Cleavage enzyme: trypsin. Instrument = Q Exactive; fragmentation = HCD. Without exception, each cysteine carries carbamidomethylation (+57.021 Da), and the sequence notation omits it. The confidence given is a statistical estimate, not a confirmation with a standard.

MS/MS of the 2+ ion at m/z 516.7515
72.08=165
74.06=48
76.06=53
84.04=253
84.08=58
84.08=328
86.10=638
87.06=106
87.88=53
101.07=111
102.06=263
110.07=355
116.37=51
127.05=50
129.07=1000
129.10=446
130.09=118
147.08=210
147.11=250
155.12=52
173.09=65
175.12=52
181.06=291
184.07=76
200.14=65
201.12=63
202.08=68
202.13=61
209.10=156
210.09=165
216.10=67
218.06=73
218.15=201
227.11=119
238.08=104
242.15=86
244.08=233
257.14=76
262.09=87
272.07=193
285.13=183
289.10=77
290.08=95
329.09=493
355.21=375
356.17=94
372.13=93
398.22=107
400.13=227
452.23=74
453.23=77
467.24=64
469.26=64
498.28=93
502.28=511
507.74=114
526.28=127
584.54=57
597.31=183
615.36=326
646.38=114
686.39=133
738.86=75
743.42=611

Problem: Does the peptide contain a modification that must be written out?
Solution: Negative.

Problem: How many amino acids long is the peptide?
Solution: A total of 9 residues.

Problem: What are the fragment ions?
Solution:
84.04 → imm(E-H2O)
84.08 → imm(K-NH3)
86.10 → imm(L/I)
101.07 → int GA-CO
102.06 → a1
110.07 → imm(H)
129.07 → int GA
129.10 → y1-H2O
130.09 → y1-NH3
147.11 → y1
200.14 → y2-H2O
201.12 → y2-NH3
209.10 → int HA
218.06 → int CG
218.15 → y2
242.15 → int GAI
257.14 → int FH-CO
262.09 → a2
272.07 → b2-H2O
285.13 → int FH
289.10 → int CGA
290.08 → b2
329.09 → b3-H2O
355.21 → y3
356.17 → int FHA
398.22 → int IFH
400.13 → b4-H2O
452.23 → y8++
469.26 → int AIFH
502.28 → y4
507.74 → prec-H2O++
615.36 → y5
686.39 → y6
743.42 → y7

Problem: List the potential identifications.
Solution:
  ECGAIFHAK (99%)

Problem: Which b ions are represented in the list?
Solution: b2.

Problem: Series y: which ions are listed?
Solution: y1, y2, y3, y4, y5, y6, y7 and y8.

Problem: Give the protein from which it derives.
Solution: Adenylate kinase (adk, B0MGV8, Anaerostipes caccae), residues 132 to 140.

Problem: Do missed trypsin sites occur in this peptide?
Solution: Missed sites: 0.